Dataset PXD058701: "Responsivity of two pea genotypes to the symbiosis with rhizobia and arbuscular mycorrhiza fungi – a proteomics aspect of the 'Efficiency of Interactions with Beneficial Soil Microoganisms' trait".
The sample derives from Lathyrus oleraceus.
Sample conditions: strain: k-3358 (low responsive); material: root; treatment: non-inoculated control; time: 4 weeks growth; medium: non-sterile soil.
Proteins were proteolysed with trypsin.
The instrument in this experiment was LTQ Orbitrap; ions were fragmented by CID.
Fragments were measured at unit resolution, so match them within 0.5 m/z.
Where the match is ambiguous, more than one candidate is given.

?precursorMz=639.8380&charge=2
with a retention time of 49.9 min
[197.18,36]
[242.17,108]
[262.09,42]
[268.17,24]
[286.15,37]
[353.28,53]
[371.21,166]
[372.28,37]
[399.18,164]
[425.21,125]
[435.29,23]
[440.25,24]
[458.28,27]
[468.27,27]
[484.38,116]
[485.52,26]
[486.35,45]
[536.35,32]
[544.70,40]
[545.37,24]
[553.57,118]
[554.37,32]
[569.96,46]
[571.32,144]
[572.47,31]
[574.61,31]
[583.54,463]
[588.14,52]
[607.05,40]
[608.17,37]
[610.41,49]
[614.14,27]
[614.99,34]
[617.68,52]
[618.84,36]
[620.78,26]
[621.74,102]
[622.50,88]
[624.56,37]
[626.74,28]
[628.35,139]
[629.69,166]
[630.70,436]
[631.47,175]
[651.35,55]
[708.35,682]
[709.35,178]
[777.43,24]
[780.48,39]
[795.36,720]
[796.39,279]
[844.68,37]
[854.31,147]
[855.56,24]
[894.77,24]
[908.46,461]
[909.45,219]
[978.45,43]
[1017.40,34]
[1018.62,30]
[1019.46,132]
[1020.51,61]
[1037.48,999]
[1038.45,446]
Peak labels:
y(2) +SR	262.09
y(3) +Y	425.21
y(5) +PE	651.35
y(6) +G	708.35
y(7) +S	795.36
y(8) +L	908.46
y(9) +E	1037.48
y(10)++ +K	583.54
b(2) +IK	242.17
b(3) +E	371.21
b(4) +L	484.38
b(5) +S	571.32
b(6) +G	628.35
b(8) +PE	854.31
b(9) +Y	1017.40
y(7)-H2O	777.43
y(9)-H2O	1019.46
b(3)-H2O	353.28
b(6)-H2O	610.41
precursor-H2O++	630.70
b(3) 13C	372.28
b(4) 13C	485.52
b(5) 13C	572.47
y(6) 13C	709.35
y(7) 13C	796.39
y(8) 13C	909.45
y(9) 13C	1038.45
Candidates:
  IKELSGPEYSR 99%
Modified residues: none
Precursor mass error: -0.1 ppm
Explained intensity: 77%
Cleavages seen: 8 of 10
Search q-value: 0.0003
Observed mass: 1277.661 Da
Order not shown by the fragments: P7-E8, S10-R11